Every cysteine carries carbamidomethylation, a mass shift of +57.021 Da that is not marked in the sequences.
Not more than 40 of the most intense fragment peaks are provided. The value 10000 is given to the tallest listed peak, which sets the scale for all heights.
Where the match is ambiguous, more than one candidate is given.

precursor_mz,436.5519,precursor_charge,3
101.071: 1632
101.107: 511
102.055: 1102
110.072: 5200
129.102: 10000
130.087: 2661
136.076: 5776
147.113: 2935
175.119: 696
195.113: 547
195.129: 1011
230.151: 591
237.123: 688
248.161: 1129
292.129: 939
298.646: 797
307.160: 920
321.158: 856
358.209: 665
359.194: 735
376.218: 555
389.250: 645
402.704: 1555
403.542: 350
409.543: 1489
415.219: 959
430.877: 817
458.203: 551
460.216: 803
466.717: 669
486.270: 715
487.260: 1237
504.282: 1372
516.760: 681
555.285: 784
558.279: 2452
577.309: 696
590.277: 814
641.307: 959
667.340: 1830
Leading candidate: KM[+15.9949]LDHYQQTK (prob. 99%)
Modifications: oxidation on M2
Calculated monoisotopic mass: 1306.6340 Da
Precursor error: -0.1 ppm
Share of listed intensity explained: 84%
Bond coverage: 9 of 9
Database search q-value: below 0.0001
Taxon: Myxococcus xanthus
Neutral mass: 1306.634 Da
Labelled peaks: 101.071: immonium Q | 101.107: a1 | 110.072: immonium H | 129.102: y1-H2O | 130.087: y1-NH3 | 136.076: immonium Y | 147.113: y1 | 195.113: b3^2 | 230.151: y2-H2O | 248.161: y2 | 292.129: YQ internal | 321.158: b5^2 | 358.209: y3-H2O | 359.194: y3-NH3 | 376.218: y3 | 402.704: y6^2 | 415.219: parent-CH4SO^3 | 430.877: parent-NH3^3 | 458.203: b7-NH3^2 | 460.216: y7^2 | 466.717: b7^2 | 486.270: y4-H2O | 504.282: y4 | 516.760: y8^2 | 558.279: y9-CH4SO^2 | 577.309: b5-CH4SO | 590.277: y9^2 | 641.307: b5 | 667.340: y5

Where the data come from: Taxonomy: Myxococcus xanthus DK 1622. The sample: strain: DK1622 derivative. Protease used: trypsin. The instrument was Q Exactive.